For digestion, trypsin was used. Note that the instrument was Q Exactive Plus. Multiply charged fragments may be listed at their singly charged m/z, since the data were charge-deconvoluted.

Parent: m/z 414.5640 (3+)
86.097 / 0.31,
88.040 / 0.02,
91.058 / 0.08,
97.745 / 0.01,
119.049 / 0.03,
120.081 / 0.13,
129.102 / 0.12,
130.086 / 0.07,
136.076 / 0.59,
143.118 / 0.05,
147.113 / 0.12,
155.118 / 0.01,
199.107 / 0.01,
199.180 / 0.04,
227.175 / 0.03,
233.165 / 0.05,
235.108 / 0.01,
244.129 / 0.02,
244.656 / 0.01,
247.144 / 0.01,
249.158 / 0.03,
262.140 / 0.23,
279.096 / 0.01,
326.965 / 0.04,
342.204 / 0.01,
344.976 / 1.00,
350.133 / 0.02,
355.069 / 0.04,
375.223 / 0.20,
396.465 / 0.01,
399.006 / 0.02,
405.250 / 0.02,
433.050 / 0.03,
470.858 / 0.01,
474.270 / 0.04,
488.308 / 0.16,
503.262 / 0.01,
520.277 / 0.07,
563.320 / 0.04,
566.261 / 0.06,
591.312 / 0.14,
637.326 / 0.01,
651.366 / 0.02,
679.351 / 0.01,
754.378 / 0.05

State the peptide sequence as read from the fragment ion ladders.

Charge 3+ and m/z 414.5640 put the neutral mass of the precursor at 1240.670 Da.

y ions in order from the C-terminus, measured from water plus a proton (19.018):
y1 147.113: +128.095 = K
y2 262.140: +115.027 = D
y3 375.223: +113.083 = L/I
y4 488.308: +113.085 = L/I
y5 651.366: +163.058 = Y
End of the y ladder to MH+: 590.31 = a gap, left open

For the b series, read from the N-terminus and start from a proton (1.007):
b 405.250: +404.243 = a gap, left open
b 520.277: +115.027 = D
b 591.312: +71.035 = A
b 754.378: +163.066 = Y

The steps fix (404.243 Da)DAYLLDK, where a mass stands for residues that they leave open. Each L may be isoleucine.

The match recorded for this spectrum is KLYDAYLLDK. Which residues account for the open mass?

KLY accounts for the 404.243 gap (calc. 404.242).
Whole peptide: calculated 1240.670 Da, measured 1240.670.

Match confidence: secure, 99%
Ions assigned: {"136.076": "Imm-Y", "86.097": "Imm-L/I", "262.140": "y2", "375.223": "y3", "488.308": "y4", "591.312": "b5", "147.113": "y1", "129.102": "y1-H2O", "520.277": "b4", "130.086": "y1-NH3", "754.378": "b6", "199.180": "internal LL-CO", "563.320": "a5", "227.175": "internal LL", "350.133": "internal YDA", "651.366": "y5", "405.250": "b3", "88.040": "Imm-D", "244.129": "y2-H2O", "235.108": "internal AY", "342.204": "internal LLD", "244.656": "y4^2", "279.096": "internal YD"}